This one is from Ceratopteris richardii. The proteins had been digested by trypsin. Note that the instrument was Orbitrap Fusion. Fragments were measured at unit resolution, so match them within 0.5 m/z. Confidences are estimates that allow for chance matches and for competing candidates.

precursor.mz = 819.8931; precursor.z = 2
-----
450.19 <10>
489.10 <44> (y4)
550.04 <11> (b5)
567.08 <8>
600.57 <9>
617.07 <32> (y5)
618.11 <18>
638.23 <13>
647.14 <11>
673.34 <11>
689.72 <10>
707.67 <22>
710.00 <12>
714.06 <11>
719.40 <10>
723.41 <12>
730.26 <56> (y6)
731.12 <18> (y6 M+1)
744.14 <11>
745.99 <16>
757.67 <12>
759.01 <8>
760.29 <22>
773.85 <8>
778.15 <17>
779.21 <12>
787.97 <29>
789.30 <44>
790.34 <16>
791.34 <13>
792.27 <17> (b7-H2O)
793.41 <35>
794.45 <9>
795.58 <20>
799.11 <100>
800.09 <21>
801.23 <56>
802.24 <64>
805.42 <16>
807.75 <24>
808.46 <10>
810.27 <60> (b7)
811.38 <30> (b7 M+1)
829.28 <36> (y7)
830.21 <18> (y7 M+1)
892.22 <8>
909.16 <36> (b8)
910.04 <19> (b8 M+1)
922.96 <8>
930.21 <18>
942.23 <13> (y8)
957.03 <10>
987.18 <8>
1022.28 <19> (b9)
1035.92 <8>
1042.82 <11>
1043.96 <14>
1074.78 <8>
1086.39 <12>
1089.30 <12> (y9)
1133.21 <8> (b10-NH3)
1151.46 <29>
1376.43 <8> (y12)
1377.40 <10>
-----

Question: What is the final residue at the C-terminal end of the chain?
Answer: Arginine (R).

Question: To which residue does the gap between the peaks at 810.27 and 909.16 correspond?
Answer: The peaks are 98.89 apart, matching valine (V) with residue mass 99.07.

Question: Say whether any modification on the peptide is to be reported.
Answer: Yes, oxidation on M6.

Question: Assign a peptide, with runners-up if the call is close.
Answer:
#1 VYDGDM(ox)IVLQGQER (very high)